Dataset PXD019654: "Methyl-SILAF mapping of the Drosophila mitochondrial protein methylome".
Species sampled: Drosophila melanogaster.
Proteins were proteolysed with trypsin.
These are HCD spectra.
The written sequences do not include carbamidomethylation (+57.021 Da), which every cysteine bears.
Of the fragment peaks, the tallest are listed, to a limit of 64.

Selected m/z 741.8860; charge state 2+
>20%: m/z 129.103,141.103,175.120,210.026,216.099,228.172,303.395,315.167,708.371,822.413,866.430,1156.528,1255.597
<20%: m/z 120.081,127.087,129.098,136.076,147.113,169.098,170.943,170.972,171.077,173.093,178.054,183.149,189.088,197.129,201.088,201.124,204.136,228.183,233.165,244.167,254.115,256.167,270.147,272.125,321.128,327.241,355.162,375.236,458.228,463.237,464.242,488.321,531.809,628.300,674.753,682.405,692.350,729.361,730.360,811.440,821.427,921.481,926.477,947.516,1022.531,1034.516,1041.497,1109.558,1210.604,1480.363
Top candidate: VKVDDDEGHITVR
Confidence: 99%
Molecular formula: C62H103N19O23; Monoisotopic mass: 1481.7474 Da; Explained intensity: 27%; Protein match: Sulfite oxidase, mitochondrial (shop, Q9VWP4); Residues: 460-472; Protein's organism: Drosophila melanogaster; Measured neutral mass: 1481.757 Da; Residues whose order the peaks leave open: G8-H9, T11-V12
Fragment annotation: [(175.12, "y1"), (375.24, "y3"), (488.32, "y4"), (682.41, "y6"), (811.44, "y7"), (926.48, "y8"), (1041.50, "y9"), (1156.53, "y10"), (1255.60, "y11"), (628.30, "y11^2"), (692.35, "y12^2"), (228.17, "b2"), (327.24, "b3"), (458.23, "int(KVDD)")]